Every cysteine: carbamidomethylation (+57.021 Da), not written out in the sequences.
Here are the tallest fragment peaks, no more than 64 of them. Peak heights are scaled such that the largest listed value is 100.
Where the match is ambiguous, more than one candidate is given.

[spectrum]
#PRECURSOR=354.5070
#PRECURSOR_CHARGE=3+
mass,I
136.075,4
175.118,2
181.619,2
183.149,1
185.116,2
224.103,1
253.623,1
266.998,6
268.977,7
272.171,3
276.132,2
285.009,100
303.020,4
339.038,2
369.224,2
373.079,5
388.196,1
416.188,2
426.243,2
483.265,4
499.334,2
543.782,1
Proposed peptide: GRDSYGGPPR
How sure: 90%
Monoisotopic mass: 1060.5050 Da | Mass error: -5.5 ppm | Bonds covered: 6 of 9
What each peak is:
ion	m/z
imm Y	136.075
y1	175.118
y3^2	185.116
y2	272.171
y3	369.224
b4	416.188
y4	426.243
y5	483.265

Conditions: The sample derives from Homo sapiens. Experimental condition: strain: HTR-8/SVneo; material: cell lysate; treatment: anti-HA immunoprecipitation; extract: anti-HA immunoprecipitate, in-gel tryptic digest. Proteins were subjected to digestion with trypsin. Measurements were performed with Orbitrap Eclipse as the instrument. Where isotope peaks gave a fragment's charge, it was converted to its singly charged m/z.